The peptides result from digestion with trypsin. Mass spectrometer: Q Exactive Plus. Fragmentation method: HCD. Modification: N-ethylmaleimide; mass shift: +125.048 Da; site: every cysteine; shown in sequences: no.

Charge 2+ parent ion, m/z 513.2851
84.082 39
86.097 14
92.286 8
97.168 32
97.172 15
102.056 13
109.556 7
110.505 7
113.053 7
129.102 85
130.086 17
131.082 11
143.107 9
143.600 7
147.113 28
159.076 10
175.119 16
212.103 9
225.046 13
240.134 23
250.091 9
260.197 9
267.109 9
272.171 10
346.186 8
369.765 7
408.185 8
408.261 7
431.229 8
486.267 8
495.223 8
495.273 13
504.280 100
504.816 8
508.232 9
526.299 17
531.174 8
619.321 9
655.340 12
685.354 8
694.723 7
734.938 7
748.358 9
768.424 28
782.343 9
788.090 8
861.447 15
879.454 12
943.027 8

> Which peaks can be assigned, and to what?
147.11	y(1) +K
260.20	y(2) +L
526.30	y(4) +HE
655.34	y(5) +E
768.42	y(6) +L
879.45	b(7)
129.10	y(1)-H2O
130.09	y(1)-NH3
240.13	b(2)-H2O
619.32	b(5)-H2O
748.36	b(6)-H2O
861.45	b(7)-H2O
431.23	b(7)-H2O^2
102.06	a(1)
504.28	parent-H2O^2
267.11	int EH
84.08	immonium K-NH3
86.10	immonium L/I

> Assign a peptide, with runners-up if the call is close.
EKLEHELK [99%]

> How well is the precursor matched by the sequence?
Theory gives m/z 513.2849; the error is then +0.3 ppm.

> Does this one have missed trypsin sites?
1 missed: after K2.

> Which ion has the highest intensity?
m/z 504.280 corresponds to parent-H2O^2, i.e. the whole peptide after loss of water.

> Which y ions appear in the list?
y1, y2, y4, y5 and y6.